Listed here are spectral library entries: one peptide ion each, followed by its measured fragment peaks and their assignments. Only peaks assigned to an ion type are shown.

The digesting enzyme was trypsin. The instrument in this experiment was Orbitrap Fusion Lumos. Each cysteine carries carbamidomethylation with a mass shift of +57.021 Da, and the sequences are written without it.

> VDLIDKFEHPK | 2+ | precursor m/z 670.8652
(110.071, 132) Imm-H
(129.102, 243) y1-H2O
(147.112, 172) y1
(187.108, 106) a2
(201.124, 126) DL-CO internal
(215.102, 329) b2
(226.154, 183) y2-H2O
(229.118, 134) DL internal
(244.131, 78) DK internal
(244.165, 1000) y2
(328.186, 510) b3
(342.202, 72) DLI internal
(381.222, 268) y3
(414.177, 128) FEH internal
(450.731, 78) y7 2+
(507.274, 115) y8 2+
(510.264, 65) y4
(542.271, 122) KFEH internal
(785.433, 298) y6
(900.458, 814) y7
(960.495, 79) b8
(1013.539, 355) y8
(1069.570, 204) a9
(1097.554, 364) b9
(1126.624, 437) y9
(1241.646, 246) y10
Confidence: firm

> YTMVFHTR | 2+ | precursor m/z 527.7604
(104.052, 52) Imm-M
(110.071, 96) Imm-H
(136.075, 261) Imm-Y
(175.119, 254) y1
(237.121, 155) a2
(247.108, 118) b2-H2O
(265.118, 108) b2
(276.164, 39) y2
(396.205, 97) y3-NH3
(413.223, 99) y3
(446.234, 1000) y7 2+
(560.292, 280) y4
(659.360, 294) y5
(790.403, 419) y6
(891.445, 177) y7
Confidence: firm

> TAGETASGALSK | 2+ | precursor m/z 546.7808
(101.071, 59) AG-CO internal
(129.065, 43) AG internal
(129.102, 197) y1-H2O
(130.086, 68) y1-NH3
(141.066, 27) AS-H2O internal
(145.097, 1000) a2
(147.113, 272) y1
(159.076, 54) AS internal
(173.092, 855) b2
(187.071, 97) GE internal
(201.123, 40) LS internal
(230.113, 185) b3
(234.144, 115) y2
(254.149, 183) ALS-H2O internal
(270.108, 63) GET-H2O internal
(272.161, 58) ALS internal
(288.118, 57) GET internal
(347.227, 86) y3
(358.699, 28) y8-H2O 2+
(359.156, 63) b4
(418.268, 34) y4
(451.733, 52) y10-H2O 2+
(475.284, 103) y5
(487.250, 32) y11-H2O 2+
(562.318, 276) y6
(633.357, 283) y7
(716.397, 27) y8-H2O
(734.403, 471) y8
(863.447, 99) y9
(902.456, 116) y10-H2O
(920.467, 911) y10
(991.502, 108) y11
Confidence: firm

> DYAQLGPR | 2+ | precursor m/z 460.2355
(101.071, 27) Imm-Q
(136.076, 133) Imm-Y
(175.119, 48) y1
(200.103, 59) AQ internal
(251.102, 1000) a2
(255.145, 53) y2-NH3
(261.086, 19) b2-H2O
(272.171, 41) y2
(279.097, 231) b2
(312.167, 84) y3-NH3
(329.192, 281) y3
(332.124, 14) b3-H2O
(350.134, 54) b3
(425.250, 46) y4-NH3
(442.276, 294) y4
(553.309, 88) y5-NH3
(570.335, 306) y5
(624.345, 64) y6-NH3
(641.371, 781) y6
Confidence: firm